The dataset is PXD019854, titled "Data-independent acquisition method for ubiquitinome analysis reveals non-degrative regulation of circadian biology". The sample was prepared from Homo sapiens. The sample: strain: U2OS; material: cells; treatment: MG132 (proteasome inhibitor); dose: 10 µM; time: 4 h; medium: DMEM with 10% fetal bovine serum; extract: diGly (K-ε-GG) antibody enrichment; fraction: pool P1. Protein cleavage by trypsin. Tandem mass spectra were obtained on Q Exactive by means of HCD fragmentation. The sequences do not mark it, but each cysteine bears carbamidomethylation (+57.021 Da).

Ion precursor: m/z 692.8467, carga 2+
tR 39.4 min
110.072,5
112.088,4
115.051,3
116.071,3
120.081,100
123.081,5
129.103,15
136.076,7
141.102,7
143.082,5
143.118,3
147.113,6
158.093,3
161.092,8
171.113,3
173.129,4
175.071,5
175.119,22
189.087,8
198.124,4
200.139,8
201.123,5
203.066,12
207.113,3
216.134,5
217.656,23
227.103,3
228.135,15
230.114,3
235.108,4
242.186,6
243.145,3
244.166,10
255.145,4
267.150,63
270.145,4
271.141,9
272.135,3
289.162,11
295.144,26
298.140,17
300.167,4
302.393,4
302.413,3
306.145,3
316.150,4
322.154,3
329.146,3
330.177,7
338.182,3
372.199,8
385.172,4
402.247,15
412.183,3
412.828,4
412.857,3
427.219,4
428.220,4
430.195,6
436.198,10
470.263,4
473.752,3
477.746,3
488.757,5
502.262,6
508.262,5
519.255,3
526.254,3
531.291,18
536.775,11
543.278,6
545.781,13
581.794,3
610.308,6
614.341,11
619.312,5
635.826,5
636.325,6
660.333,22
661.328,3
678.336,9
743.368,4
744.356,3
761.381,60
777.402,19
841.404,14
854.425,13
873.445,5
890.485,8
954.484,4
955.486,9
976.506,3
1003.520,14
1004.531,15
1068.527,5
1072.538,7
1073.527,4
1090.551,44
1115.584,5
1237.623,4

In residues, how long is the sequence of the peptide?
10 residues in total.

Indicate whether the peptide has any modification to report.
Yes, a diglycine remnant of ubiquitin on K4.

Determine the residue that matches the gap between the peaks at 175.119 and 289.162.
The gap equals 114.043 and corresponds to asparagine (N), which has a residue mass of 114.043.

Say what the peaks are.
y1 175.119; y2 289.162; y3 402.247; y4 531.291; y5 660.333; y6 761.381; y7 1003.520; y7²⁺ 502.262; y8 1090.551; y8²⁺ 545.781; y9 1237.623; y9²⁺ 619.312; b2 295.144; y1-NH3 158.093; y2-NH3 272.135; y5-NH3²⁺ 322.154; y6-H2O 743.368; y6-NH3 744.356; y8-H2O 1072.538; y8-NH3 1073.527; y8-H2O²⁺ 536.775; y9-H2O²⁺ 610.308; a2 267.150; int(LN-CO) 200.139; int(FS-CO) 207.113; int(LN) 228.135; int(FS) 235.108; int(SK(gg)) 330.177; immonium R-NH3 112.088; immonium F 120.081; y7 iso1 1004.531

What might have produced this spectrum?
- FFSK(gg)TEELNR | 99%

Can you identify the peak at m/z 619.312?
Ion y9²⁺ is the peak at m/z 619.312: the last 9 residues (FSKTEELNR), charge 2+.

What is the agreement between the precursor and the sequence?
The m/z calculates to 692.8464, so the error is +0.4 ppm.

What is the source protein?
Keratin, type I cytoskeletal 17 (KRT17, Q04695), residues 275 to 284.

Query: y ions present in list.
y1, y2, y3, y4, y5, y6, y7, y8 and y9.